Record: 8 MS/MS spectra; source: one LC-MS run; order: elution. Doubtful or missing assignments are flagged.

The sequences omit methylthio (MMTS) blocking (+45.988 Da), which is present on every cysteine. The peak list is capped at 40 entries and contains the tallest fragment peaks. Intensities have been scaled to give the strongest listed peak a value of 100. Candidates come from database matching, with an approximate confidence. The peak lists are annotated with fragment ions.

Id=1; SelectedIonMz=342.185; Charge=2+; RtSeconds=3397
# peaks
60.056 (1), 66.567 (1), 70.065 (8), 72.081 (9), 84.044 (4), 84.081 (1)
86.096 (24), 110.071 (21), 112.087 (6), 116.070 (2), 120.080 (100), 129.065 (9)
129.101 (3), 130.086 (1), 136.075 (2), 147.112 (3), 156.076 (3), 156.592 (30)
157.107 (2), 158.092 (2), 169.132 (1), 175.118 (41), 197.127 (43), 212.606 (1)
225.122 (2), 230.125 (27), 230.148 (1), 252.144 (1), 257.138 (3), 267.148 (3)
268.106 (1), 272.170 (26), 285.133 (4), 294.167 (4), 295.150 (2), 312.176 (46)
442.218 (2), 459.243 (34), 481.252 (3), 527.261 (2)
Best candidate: no peptide assigned

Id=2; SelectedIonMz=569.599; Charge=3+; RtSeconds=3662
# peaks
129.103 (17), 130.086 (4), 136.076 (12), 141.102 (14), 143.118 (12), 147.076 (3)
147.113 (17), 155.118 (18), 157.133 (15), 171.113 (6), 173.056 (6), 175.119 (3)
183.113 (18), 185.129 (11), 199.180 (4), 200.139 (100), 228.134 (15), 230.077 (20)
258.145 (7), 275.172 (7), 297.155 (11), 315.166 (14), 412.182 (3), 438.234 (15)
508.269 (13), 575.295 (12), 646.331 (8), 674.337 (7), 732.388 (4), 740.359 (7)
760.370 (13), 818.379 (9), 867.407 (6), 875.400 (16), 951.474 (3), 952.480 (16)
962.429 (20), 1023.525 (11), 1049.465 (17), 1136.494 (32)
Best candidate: no reliable match

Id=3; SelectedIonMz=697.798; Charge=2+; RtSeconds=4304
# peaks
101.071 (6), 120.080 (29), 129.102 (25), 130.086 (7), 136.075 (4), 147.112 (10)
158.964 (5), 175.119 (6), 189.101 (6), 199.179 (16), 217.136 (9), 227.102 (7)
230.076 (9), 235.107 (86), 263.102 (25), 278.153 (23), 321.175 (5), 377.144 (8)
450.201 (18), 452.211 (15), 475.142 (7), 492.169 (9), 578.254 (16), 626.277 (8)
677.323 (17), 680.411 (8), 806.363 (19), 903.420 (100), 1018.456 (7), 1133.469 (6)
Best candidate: unknown

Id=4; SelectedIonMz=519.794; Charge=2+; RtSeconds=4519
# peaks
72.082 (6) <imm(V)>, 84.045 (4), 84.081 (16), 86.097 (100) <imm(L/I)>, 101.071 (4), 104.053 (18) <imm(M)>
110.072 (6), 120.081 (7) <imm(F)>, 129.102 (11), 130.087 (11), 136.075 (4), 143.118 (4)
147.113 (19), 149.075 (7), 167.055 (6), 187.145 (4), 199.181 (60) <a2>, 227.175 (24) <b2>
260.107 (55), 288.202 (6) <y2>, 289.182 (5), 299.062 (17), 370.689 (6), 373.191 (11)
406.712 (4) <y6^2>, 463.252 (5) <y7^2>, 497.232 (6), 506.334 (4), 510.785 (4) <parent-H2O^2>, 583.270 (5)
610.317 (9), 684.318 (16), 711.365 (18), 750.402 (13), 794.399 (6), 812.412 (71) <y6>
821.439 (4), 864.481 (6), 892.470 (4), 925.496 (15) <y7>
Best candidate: LLFM[+15.9949]VMLR - unlikely; else LLFMVM[+15.9949]LR - unlikely
The fragments leave the site open.

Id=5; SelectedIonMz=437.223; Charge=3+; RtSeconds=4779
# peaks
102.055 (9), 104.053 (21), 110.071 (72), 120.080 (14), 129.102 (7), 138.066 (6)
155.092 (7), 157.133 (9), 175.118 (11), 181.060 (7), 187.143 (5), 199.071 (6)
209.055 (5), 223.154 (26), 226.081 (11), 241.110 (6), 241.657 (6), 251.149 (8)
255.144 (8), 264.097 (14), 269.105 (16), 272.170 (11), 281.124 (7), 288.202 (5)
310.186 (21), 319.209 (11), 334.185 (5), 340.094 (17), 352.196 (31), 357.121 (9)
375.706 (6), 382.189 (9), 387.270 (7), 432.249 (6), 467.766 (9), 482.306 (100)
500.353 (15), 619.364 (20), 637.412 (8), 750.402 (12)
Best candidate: unassigned

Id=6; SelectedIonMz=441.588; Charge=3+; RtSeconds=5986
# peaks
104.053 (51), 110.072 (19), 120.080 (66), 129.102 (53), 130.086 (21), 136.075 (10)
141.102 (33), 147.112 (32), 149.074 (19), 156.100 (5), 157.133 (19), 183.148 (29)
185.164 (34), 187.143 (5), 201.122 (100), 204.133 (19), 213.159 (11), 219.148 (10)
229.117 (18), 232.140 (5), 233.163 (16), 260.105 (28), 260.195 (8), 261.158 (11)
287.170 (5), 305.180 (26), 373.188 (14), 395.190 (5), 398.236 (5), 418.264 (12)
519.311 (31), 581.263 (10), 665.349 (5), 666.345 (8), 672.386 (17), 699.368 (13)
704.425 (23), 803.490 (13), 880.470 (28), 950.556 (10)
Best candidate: no peptide assigned

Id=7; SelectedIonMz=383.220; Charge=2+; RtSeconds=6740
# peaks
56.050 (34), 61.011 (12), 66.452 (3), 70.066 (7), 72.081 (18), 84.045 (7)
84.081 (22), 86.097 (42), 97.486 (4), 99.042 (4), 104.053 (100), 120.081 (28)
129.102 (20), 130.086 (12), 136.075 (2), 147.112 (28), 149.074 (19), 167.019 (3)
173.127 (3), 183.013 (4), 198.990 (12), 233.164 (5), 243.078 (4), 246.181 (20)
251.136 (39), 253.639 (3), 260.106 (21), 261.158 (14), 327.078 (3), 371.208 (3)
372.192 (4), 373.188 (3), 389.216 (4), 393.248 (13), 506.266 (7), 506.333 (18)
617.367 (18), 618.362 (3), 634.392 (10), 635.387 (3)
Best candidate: no confident match

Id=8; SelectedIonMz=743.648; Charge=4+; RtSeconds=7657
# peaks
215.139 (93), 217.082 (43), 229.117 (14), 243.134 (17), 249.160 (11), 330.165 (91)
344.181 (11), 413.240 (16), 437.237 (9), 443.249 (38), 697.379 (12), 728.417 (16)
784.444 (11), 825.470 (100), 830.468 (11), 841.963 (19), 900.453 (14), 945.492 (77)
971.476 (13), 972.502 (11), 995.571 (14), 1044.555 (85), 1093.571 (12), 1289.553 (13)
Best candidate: no reliable match

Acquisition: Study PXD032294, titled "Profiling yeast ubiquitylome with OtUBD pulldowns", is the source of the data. In terms of species, the sample is from Saccharomyces cerevisiae. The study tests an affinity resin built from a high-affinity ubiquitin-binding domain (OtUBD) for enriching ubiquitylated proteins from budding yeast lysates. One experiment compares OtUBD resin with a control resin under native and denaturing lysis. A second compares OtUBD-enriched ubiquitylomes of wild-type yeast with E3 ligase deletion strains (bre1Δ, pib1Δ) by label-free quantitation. Sample conditions: material: whole cell lysate, affinity pulldown eluate; medium: YPD; time: mid-exponential phase. The digest was prepared with trypsin. Note that the instrument was Q Exactive.